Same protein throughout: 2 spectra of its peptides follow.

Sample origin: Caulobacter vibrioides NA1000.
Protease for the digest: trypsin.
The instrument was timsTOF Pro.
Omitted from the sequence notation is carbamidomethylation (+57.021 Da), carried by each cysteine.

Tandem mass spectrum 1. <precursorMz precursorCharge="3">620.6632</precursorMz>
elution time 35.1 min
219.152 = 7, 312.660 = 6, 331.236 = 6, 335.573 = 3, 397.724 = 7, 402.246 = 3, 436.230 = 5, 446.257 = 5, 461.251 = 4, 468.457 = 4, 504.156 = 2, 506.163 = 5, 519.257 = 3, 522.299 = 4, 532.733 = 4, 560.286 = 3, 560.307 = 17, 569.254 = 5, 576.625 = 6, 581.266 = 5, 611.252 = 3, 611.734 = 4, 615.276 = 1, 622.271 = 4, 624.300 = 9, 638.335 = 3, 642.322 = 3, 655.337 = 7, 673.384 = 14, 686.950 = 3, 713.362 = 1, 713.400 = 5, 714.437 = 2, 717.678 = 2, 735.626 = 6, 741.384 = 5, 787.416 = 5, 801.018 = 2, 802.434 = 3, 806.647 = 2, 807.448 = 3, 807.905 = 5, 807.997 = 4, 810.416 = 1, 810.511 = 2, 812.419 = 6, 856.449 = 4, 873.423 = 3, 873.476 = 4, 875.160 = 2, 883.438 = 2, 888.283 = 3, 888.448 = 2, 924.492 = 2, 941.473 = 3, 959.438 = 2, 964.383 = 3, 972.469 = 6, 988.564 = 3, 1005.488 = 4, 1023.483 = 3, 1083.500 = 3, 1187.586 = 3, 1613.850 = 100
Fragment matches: 331.236 y(3) +ALK | 446.257 y(4) +D | 560.307 y(5) +N | 673.384 y(6) +L | 802.434 y(7) +E | 873.476 y(8) +A | 1613.850 y(15) | 787.416 b(7) | 888.448 b(8) +T | 1187.586 b(11) +VAE | 856.449 y(8)-NH3 | 219.152 a(2) | 642.322 int(PGRETT)
Call: FVPGRETTVAELNDALK (very high, 99%)

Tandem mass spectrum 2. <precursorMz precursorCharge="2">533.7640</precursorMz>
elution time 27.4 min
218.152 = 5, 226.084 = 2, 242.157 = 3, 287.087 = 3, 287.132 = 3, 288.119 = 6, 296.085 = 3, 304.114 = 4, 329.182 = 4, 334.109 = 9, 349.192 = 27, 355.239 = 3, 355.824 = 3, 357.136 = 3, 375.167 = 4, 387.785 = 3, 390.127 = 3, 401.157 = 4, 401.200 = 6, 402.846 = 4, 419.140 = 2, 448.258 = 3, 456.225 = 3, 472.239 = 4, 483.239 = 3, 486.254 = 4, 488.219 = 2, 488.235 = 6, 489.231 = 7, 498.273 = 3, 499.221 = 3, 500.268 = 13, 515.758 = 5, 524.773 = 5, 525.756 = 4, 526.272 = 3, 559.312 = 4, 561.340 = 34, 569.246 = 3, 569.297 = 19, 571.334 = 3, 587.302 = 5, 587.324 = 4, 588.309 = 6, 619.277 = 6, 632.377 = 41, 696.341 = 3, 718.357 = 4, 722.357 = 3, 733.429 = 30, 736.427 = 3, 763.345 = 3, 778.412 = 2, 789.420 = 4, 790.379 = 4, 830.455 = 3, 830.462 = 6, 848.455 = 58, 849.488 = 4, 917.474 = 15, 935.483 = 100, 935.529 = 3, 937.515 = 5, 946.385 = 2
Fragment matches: 218.152 y(2) +AK | 349.192 y(3) +M | 448.258 y(4) +V | 561.340 y(5) +L | 632.377 y(6) +A | 733.429 y(7) +T | 848.455 y(8) +D | 935.483 y(9) +S | 334.109 b(3) +MSD | 619.277 b(6) +TAL | 718.357 b(7) +V | 830.455 y(8)-H2O | 917.474 y(9)-H2O | 288.119 int(DTA) | 304.114 int(SDT)
Call: MSDTALVMAK (very high, 99%)

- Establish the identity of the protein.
  Glyceraldehyde 3-phosphate dehydrogenase (CCNA_03358, A0A0H3CEP3).

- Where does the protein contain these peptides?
  FVPGRETTVAELNDALK (247-263), MSDTALVMAK (324-333).

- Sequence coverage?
  A total of 27 of 335 residues (8%).